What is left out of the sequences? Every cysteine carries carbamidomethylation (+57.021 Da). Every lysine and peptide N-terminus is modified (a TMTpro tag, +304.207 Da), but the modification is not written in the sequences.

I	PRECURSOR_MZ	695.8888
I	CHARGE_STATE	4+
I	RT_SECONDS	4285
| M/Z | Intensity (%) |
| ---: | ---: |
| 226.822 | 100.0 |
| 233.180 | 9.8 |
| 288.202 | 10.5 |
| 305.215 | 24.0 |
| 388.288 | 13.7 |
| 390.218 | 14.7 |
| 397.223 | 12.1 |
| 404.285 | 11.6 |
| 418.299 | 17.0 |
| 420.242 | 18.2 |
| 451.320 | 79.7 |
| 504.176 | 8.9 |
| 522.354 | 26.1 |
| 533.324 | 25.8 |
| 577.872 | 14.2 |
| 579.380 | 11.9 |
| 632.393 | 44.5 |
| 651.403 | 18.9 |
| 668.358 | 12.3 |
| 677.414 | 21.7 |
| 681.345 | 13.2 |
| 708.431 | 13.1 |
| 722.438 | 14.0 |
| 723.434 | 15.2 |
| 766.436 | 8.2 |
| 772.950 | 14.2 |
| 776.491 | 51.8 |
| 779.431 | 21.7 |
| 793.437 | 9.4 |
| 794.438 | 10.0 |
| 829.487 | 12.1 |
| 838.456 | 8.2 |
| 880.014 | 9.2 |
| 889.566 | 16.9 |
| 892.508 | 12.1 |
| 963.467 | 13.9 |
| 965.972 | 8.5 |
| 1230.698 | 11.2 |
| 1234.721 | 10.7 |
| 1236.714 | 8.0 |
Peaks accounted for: 305.22 = intact tag, 420.24 = b1, 451.32 = y1, 522.35 = y2, 533.32 = b2, 577.87 = y5(2+), 632.39 = b3, 651.40 = y3, 708.43 = y7(2+), 722.44 = y4, 772.95 = y8(2+), 779.43 = b4, 829.49 = y9(2+), 880.01 = y10(2+)
Shortlist:
#1 DIVM[Oxidation]NETLENFKAEAK: almost certain
Mods: oxidation on M4; Chemical formula: C104[13C]21H205N23[15N]6O38S; Calculated monoisotopic mass: 2779.5248 Da; Error: +0.5 ppm; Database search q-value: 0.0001; Organism: Bdellovibrio bacteriovorus; Precursor neutral mass: 2779.526 Da; Residues whose order the peaks leave open: N5-E6, N10-F11

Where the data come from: The sample is from Bdellovibrio bacteriovorus HD100. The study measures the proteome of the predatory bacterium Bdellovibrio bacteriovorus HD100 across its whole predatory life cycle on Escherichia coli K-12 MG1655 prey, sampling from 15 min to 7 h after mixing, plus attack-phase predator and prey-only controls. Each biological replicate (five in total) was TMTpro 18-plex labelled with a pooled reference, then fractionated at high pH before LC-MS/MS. Sample details: strain: HD100 and K-12 MG1655; material: cell pellet; genotype: wild type; medium: Ca/HEPES buffer. The peptides result from digestion with trypsin. The experiment used Orbitrap Fusion Lumos as its mass spectrometer.